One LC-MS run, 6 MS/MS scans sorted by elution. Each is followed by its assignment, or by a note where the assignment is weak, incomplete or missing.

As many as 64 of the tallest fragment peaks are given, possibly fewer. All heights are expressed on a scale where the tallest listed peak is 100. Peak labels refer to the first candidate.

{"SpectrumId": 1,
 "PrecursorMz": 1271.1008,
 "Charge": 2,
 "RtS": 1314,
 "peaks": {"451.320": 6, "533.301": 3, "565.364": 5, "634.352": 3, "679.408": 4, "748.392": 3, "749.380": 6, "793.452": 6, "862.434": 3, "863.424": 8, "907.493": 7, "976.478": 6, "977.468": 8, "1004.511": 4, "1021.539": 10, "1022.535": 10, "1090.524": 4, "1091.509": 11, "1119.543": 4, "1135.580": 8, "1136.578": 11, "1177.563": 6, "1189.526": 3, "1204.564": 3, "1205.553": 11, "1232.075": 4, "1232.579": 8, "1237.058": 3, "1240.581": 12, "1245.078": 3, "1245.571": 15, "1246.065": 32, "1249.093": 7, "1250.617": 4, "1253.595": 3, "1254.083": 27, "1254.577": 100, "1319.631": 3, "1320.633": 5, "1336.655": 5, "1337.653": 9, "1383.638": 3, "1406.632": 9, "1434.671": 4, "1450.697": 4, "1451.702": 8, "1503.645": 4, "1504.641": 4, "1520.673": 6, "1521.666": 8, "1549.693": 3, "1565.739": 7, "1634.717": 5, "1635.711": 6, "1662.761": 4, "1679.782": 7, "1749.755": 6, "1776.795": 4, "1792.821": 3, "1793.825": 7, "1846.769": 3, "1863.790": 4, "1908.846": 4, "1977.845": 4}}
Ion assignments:
- 451.320: y1+
- 533.301: b2+
- 565.364: y2+
- 634.352: b3+
- 679.408: y3+
- 748.392: b4+
- 793.452: y4+
- 862.434: b5+
- 907.493: y5+
- 976.478: b6+
- 1004.511: y6-NH3+
- 1021.539: y6+
- 1022.535: y6+ isotope
- 1091.509: b7+
- 1135.580: y7+
- 1177.563: a8+
- 1205.553: b8+
- 1319.631: y9-NH3+
- 1320.633: y9-NH3+ isotope
- 1336.655: y9+
- 1406.632: b10+
- 1450.697: y10+
- 1503.645: b11-NH3+
- 1504.641: b11-NH3+ isotope
- 1520.673: b11+
- 1521.666: b11+ isotope
- 1565.739: y11+
- 1634.717: b12+
- 1635.711: b12+ isotope
- 1662.761: y12-NH3+
- 1679.782: y12+
- 1776.795: y13-NH3+
- 1793.825: y13+
ID: (tmtpro)-NNTNNNN(deam)NSNNNNNNNK(tmtpro)
Confidence in the match: 0.30
Next best: (tmtpro)-NNTNNNNN(deam)SNNNNNNNK(tmtpro) [0.25]; (tmtpro)-NNTNNNNNSN(deam)NNNNNNK(tmtpro) [0.25]; (tmtpro)-NNTNNNNNSNN(deam)NNNNNK(tmtpro) [0.10]
These differ only in where the modification sits.

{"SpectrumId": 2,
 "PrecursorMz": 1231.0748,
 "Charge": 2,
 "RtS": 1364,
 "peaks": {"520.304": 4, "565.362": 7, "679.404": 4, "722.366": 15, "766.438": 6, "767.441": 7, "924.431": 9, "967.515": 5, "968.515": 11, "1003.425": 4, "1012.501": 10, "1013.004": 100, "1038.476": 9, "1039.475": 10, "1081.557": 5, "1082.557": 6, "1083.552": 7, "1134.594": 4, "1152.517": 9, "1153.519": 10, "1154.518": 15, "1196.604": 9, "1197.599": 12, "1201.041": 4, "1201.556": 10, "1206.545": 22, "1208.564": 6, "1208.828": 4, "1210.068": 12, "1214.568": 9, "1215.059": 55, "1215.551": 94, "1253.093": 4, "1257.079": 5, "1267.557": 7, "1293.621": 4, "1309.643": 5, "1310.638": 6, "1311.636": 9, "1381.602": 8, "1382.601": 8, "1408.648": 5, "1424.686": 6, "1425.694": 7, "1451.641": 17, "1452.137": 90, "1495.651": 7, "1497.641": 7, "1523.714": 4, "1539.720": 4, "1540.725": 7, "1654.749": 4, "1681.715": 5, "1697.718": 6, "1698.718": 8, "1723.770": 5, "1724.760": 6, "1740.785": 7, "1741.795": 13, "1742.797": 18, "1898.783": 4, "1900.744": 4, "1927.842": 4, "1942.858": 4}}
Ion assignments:
- 520.304: b2+
- 565.362: y2+
- 679.404: y3+
- 722.366: b4+
- 766.438: y4+
- 924.431: b6+
- 967.515: y6+
- 1038.476: b7+
- 1039.475: b7+ isotope
- 1081.557: y7+
- 1082.557: y7+ isotope
- 1083.552: y7+ 2nd isotope
- 1152.517: b8+
- 1153.519: b8+ isotope
- 1309.643: y9+
- 1310.638: y9+ isotope
- 1311.636: y9+ 2nd isotope
ID: (tmtpro)-TNSDSN(deam)NNNNNSNSNNK(tmtpro)
Confidence in the match: 0.80

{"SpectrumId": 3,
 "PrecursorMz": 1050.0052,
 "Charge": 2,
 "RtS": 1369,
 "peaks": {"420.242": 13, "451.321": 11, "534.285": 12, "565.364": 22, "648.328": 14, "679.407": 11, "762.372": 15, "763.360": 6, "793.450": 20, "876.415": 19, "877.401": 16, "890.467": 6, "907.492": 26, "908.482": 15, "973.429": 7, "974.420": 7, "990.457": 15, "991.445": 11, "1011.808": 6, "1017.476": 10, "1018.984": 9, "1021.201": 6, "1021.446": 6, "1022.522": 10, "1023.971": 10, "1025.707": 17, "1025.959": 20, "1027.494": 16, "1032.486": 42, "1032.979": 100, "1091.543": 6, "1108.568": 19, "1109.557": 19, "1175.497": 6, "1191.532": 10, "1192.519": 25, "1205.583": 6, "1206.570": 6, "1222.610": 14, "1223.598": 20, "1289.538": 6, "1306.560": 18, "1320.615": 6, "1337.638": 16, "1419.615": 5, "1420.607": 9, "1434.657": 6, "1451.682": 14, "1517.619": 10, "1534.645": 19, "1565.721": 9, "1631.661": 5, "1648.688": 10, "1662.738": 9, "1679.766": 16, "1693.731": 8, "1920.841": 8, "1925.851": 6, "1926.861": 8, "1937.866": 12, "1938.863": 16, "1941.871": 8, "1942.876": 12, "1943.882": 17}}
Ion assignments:
- 451.321: y1+
- 565.364: y2+
- 648.328: b3+
- 679.407: y3+
- 762.372: b4+
- 793.450: y4+
- 876.415: b5+
- 890.467: y5-NH3+
- 907.492: y5+
- 973.429: b6-H2O+
- 974.420: b6-NH3+
- 991.445: b6+
- 1091.543: y7-NH3+
- 1108.568: y7+
- 1175.497: b8-NH3+
- 1192.519: b8+
- 1205.583: y8-H2O+
- 1206.570: y8-NH3+
- 1223.598: y8+
- 1289.538: b9-NH3+
- 1306.560: b9+
- 1320.615: y9-NH3+
- 1337.638: y9+
- 1420.607: b10+
- 1434.657: y10-NH3+
- 1451.682: y10+
- 1517.619: b11-NH3+
- 1534.645: b11+
- 1631.661: b12-NH3+
- 1648.688: b12+
- 1662.738: y12-H2O+
ID: (tmtpro)-NNDNNDSNNNNNK(tmtpro)
Confidence in the match: 0.75

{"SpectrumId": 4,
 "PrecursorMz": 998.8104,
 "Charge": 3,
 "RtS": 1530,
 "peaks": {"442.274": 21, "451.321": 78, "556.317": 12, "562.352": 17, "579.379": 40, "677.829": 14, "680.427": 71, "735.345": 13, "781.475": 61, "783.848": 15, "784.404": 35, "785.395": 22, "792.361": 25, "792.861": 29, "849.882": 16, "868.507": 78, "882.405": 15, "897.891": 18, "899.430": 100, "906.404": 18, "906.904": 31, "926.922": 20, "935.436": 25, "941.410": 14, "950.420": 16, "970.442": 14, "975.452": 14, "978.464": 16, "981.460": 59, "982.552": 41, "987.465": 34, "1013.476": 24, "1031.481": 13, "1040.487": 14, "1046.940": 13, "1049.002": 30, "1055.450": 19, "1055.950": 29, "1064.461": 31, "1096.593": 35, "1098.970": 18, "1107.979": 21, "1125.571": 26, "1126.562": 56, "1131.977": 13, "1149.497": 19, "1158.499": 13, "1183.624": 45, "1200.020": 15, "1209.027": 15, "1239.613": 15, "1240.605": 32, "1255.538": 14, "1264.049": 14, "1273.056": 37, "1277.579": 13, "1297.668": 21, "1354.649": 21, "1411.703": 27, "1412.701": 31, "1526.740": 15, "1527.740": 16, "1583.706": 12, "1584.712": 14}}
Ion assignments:
- 442.274: b1+
- 451.321: y1+
- 556.317: b2+
- 562.352: y2-NH3+
- 579.379: y2+
- 677.829: b9++
- 680.427: y3+
- 781.475: y4+
- 783.848: b11-NH3++
- 784.404: b4+
- 792.361: b11++
- 792.861: b11++ isotope
- 868.507: y5+
- 882.405: b5-NH3+
- 897.891: b13-NH3++
- 899.430: b5+
- 906.404: b13++
- 906.904: b13++ isotope
- 941.410: b14-NH3++
- 982.552: y6+
- 1013.476: b6+
- 1055.450: b16-NH3++
- 1055.950: b16-NH3++ isotope
- 1096.593: y7+
- 1098.970: b17-NH3++
- 1126.562: b7+
- 1149.497: b18-NH3++
- 1183.624: y8+
- 1200.020: b19-NH3++
- 1240.605: b8+
- 1264.049: b20-NH3++
- 1297.668: y9+
- 1354.649: b9+
- 1411.703: y10+
- 1412.701: y10+ isotope
- 1526.740: y11+
- 1527.740: y11+ isotope
- 1583.706: b11+
- 1584.712: b11+ isotope
ID: (tmtpro)-HNNNN(deam)NINNNDNNSNNSTTQK(tmtpro)
Confidence in the match: 0.65
Next best: (tmtpro)-HNNN(deam)NNINNNDNNSNNSTTQK(tmtpro) [0.15]; (tmtpro)-HNN(deam)NNNINNNDNNSNNSTTQK(tmtpro) [0.15]
These differ only in where the modification sits.

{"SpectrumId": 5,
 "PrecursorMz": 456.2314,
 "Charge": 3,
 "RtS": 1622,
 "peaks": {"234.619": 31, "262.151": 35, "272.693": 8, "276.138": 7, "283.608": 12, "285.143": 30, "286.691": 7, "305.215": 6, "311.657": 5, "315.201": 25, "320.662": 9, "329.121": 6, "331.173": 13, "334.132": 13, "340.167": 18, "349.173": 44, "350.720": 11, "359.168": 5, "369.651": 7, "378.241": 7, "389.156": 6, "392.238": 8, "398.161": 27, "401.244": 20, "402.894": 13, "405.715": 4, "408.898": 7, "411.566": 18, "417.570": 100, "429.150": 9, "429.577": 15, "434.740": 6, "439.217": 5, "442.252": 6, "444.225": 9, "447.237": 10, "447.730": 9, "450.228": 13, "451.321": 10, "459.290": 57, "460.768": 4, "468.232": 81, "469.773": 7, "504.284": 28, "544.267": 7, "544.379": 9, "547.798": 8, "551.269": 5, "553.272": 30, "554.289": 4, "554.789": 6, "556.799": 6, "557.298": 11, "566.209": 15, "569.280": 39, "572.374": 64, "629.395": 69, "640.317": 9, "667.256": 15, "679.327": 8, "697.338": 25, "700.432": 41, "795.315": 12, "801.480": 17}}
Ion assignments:
- 234.619: y4-H3PO4++
- 262.151: y2+
- 283.608: y4++
- 285.143: y5-H3PO4++
- 305.215: cleaved tag
- 320.662: y6-H3PO4++
- 331.173: y3-H3PO4+
- 334.132: y5++
- 349.173: y7-H3PO4++
- 369.651: y6++
- 389.156: y7-H2O++
- 398.161: y7++
- 405.715: y8-H3PO4++
- 429.150: y3+
- 450.228: p-H2O+++
- 459.290: b2+
- 460.768: b7-H2O++
- 468.232: y4-H3PO4+
- 469.773: b7++
- 504.284: b8-H3PO4++
- 544.267: b8-H2O++
- 544.379: a3+
- 547.798: b9-H3PO4++
- 553.272: b8++
- 566.209: y4+
- 569.280: y5-H3PO4+
- 572.374: b3+
- 629.395: b4+
- 640.317: y6-H3PO4+
- 667.256: y5+
- 697.338: y7-H3PO4+
- 700.432: b5+
- 795.315: y7+
- 801.480: b6+
ID: (tmtpro)-PGIGATHS(ph)SR
Confidence in the match: 0.99

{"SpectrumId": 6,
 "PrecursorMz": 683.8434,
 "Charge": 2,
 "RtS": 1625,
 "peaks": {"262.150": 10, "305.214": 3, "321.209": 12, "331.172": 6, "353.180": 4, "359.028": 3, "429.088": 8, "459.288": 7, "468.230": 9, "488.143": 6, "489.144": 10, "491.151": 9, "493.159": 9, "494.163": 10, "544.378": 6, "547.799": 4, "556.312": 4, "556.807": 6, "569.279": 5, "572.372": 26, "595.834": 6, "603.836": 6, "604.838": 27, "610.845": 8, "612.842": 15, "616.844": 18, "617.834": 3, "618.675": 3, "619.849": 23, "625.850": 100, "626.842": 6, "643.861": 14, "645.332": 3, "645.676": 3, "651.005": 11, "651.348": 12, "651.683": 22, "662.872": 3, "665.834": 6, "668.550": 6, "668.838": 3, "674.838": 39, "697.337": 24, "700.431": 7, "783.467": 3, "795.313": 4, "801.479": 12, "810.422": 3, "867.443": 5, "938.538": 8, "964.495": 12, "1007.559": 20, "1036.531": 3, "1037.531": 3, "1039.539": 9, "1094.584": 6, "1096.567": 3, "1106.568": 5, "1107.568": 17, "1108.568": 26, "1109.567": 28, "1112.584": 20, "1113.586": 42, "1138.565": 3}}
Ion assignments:
- 262.150: y2+
- 305.214: cleaved tag
- 331.172: y3-H3PO4+
- 459.288: b2+
- 468.230: y4-H3PO4+
- 544.378: a3+
- 547.799: b9-H3PO4++
- 569.279: y5-H3PO4+
- 572.372: b3+
- 674.838: p-H2O++
- 697.337: y7-H3PO4+
- 700.431: b5+
- 783.467: b6-H2O+
- 795.313: y7+
- 801.479: b6+
- 810.422: y8-H3PO4+
- 867.443: y9-H3PO4+
- 938.538: b7+
- 1007.559: b8-H3PO4+
- 1094.584: b9-H3PO4+
ID: (tmtpro)-PGIGATHS(ph)SR
Confidence in the match: 0.90
Next best: (tmtpro)-PGIGATHSS(ph)R [0.05]
These differ only in where the modification sits.

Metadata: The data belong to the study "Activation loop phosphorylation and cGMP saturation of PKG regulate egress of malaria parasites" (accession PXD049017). The sample material stems from Plasmodium falciparum 3D7. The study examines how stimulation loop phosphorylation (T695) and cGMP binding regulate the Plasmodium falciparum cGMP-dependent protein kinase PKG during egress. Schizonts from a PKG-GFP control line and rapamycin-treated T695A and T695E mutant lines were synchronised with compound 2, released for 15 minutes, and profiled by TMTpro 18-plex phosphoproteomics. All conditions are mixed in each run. Sample details: strain: 3D7; material: schizonts; treatment: compound 2 for 2 h then washout for 15 min; extract: phosphopeptides (SMOAC TiO2 and Fe-NTA), high pH reversed-phase fraction; tmt mix: PKG-GFP control, pkg T695A and pkg T695E lines (rapamycin treated), 3 biological x 2 technical replicates; fraction: 4. Peptides were generated by digestion with trypsin. Acquisition details: instrument Orbitrap Eclipse, fragmentation CID.